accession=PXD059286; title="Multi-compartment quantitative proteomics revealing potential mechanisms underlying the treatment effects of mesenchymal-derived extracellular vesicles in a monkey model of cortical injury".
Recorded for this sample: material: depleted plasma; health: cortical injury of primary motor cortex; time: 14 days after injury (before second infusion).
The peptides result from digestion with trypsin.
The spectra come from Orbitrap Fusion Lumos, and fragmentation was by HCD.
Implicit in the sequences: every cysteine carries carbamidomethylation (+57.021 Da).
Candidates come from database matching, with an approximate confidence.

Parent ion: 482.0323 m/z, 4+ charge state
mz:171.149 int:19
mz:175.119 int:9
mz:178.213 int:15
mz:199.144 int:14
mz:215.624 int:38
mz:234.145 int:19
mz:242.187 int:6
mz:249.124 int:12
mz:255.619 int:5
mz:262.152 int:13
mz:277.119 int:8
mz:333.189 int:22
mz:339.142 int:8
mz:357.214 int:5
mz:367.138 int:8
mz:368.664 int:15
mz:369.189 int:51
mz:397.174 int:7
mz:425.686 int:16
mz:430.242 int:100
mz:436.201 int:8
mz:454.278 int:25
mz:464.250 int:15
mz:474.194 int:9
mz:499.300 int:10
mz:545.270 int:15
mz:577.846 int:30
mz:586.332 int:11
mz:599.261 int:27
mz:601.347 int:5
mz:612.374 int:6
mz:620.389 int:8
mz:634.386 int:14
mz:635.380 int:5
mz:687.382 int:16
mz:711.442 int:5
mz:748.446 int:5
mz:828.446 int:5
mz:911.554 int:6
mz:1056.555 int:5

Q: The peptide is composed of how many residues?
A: It has 18 residues.

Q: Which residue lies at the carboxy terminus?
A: It is arginine (R).

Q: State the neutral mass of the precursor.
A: First m/z − 1.00728, then × 4: 1924.100 Da.

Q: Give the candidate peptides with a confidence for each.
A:
1) VVLKGDVSLKDIIDPASR - 0.99

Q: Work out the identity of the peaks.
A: 175.119 y1 | 262.152 y2 | 333.189 y3 | 430.242 y4 | 215.624 y4 2+ | 545.270 y5 | 199.144 b2 | 612.374 b6 | 711.442 b7 | 911.554 b9 | 577.846 b11 2+ | 634.386 b12 2+ | 748.446 b14 2+ | 499.300 b14 3+ | 171.149 a2 | 242.187 int LK | 357.214 int LKD

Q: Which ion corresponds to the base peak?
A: m/z 430.242 is y4: the last 4 residues (PASR), charge 1+.

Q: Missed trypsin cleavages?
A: 2; cleavage was missed after K4 and K10.